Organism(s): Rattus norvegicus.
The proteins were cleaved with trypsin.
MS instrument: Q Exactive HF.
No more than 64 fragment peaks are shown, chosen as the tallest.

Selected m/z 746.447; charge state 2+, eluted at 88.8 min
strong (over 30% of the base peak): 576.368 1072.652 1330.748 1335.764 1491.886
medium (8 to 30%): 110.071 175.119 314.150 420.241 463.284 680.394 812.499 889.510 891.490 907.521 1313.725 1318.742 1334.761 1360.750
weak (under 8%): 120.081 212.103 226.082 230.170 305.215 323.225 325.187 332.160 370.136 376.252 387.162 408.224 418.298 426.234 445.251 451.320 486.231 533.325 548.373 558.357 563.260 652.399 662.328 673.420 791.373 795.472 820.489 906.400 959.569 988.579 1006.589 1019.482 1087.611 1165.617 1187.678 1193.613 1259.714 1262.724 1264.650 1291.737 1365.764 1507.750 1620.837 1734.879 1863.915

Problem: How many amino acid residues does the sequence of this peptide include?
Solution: Number of residues: 10.

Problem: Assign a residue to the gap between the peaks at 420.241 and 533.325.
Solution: Between the peaks lies a gap of 113.084, matching leucine or isoleucine (L/I), for which the residue mass is 113.084.

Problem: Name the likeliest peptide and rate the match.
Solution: (tmtpro)-DLFPNLTVIR
Assignment confidence: 0.99

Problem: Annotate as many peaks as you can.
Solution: 120.08 (Imm-F) | 175.12 (y1) | 305.22 (intact tag) | 325.19 (internal PNL) | 420.24 (b1) | 426.23 (internal PNLT) | 533.33 (b2) | 652.40 (a3) | 680.39 (b3) | 795.47 (y7-NH3) | 812.50 (y7) | 891.49 (b5) | 959.57 (y8) | 1072.65 (y9) | 1087.61 (b7-H2O) | 1491.89 (p)

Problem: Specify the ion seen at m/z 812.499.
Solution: m/z 812.499 represents y7, namely the last 7 residues (PNLTVIR), charge 1+.